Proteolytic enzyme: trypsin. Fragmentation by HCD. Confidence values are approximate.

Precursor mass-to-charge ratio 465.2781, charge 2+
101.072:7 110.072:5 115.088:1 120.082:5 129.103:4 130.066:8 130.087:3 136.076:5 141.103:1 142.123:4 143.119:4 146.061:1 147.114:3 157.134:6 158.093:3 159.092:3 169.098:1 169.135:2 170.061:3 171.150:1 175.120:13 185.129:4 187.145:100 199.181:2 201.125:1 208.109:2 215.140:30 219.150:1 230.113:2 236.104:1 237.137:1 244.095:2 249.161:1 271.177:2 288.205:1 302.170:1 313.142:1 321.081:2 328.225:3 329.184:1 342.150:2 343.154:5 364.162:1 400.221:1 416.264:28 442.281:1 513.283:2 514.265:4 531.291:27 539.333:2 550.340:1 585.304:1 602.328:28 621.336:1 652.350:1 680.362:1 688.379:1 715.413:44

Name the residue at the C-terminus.
R, arginine.

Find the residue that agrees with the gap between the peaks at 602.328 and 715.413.
Gap of 113.085 observed, consistent with residue mass 113.084 for leucine or isoleucine (L/I).

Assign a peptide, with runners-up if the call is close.
TILAN(deam)GALR
Certainty: 0.99

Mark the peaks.
m/z 187.145: a2
m/z 715.413: y7
m/z 215.140: b2
m/z 416.264: y4
m/z 602.328: y6
m/z 531.291: y5
m/z 175.120: y1
m/z 157.134: int(LA-CO)
m/z 514.265: y5-NH3
m/z 185.129: int(LA)
m/z 328.225: b3
m/z 158.093: y1-NH3
m/z 271.177: y2-NH3
m/z 244.095: int(AN(deam)G)
m/z 585.304: y6-NH3
m/z 288.205: y2

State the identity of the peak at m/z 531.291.
The m/z 531.291 peak is y5, meaning the last 5 residues (NGALR), charge 1+.